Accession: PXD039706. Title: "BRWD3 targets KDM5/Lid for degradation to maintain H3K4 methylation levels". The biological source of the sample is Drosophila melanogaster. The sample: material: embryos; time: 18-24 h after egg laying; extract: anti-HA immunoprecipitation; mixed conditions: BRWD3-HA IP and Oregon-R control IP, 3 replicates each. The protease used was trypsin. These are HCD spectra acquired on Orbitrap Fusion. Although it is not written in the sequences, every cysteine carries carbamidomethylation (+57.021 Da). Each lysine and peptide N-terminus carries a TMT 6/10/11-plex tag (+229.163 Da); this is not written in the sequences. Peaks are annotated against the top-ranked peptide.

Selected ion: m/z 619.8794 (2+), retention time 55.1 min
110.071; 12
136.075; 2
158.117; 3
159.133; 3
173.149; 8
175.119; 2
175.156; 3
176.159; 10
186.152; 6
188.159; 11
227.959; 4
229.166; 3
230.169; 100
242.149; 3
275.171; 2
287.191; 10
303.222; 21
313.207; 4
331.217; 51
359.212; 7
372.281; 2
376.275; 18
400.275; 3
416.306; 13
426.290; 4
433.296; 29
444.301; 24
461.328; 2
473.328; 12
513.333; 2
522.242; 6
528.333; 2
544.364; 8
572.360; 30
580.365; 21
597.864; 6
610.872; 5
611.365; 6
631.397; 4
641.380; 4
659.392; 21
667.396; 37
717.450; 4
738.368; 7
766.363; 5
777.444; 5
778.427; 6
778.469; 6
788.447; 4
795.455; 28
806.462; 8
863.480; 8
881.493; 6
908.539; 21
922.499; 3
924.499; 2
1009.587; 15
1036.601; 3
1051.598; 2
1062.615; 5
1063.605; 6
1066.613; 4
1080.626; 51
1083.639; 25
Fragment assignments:
mz,ion
376.275,y1
433.296,y2
580.365,y3
667.396,y4
795.455,y5
908.539,y6
331.217,b1
444.301,b2
572.360,b3
659.392,b4
806.462,b5
863.480,b6
777.444,y5-H2O
778.427,y5-NH3
426.290,b2-H2O
641.380,b4-H2O
788.447,b5-H2O
303.222,a1
416.306,a2
544.364,a3
631.397,a4
778.469,a5
610.872,precursor-H2O(2+)
611.365,precursor-NH3(2+)
242.149,int IQ
230.169,whole tag
Assignment: TIQSFGK - 0.99
PTMs: only the fixed ones
Chemical formula: C51[13C]8H97N11[15N]2O15
Calculated mass: 1237.7436 Da
Mass error: +0.5 ppm
Explained intensity: 65%
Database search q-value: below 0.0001
Protein match: SD06626p (Chro, Q8T9D1)
Protein's organism: Drosophila melanogaster
Precursor neutral mass: 1237.744 Da
Order not fixed by the main ion series: none